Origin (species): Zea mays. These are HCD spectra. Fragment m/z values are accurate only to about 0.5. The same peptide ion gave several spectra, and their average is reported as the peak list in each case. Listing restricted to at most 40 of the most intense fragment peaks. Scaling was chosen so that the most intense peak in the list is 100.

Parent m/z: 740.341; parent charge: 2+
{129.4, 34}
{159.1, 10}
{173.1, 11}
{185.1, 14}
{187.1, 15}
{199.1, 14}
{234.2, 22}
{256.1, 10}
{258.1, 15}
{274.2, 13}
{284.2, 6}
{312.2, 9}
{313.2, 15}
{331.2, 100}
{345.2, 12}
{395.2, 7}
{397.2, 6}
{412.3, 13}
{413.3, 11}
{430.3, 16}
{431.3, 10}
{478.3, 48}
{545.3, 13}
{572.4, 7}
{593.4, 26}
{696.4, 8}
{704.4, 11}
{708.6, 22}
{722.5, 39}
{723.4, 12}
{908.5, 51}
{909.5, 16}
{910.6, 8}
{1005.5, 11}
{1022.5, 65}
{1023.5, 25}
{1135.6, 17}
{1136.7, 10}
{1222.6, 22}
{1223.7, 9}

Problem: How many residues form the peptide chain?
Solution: Number of residues: 13.

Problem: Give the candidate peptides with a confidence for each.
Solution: AGESLNWEDFPSK
Estimated probability: 0.99

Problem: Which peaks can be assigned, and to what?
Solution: 159.1 [imm. W], 234.2 [y2], 258.1 [b3], 313.2 [y3-H2O], 331.2 [y3], 345.2 [b4], 430.3 [a5], 478.3 [y4], 572.4 [b6], 593.4 [y5], 704.4 [y6-H2O], 722.5 [y6], 723.4 [y6 isotope], 908.5 [y7], 909.5 [y7 isotope], 1005.5 [y8-NH3], 1022.5 [y8], 1023.5 [y8 isotope], 1135.6 [y9], 1136.7 [y9 isotope], 1222.6 [y10], 1223.7 [y10 isotope]

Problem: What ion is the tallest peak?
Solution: The peak at m/z 331.2 is y3: the last 3 residues (PSK), charge 1+.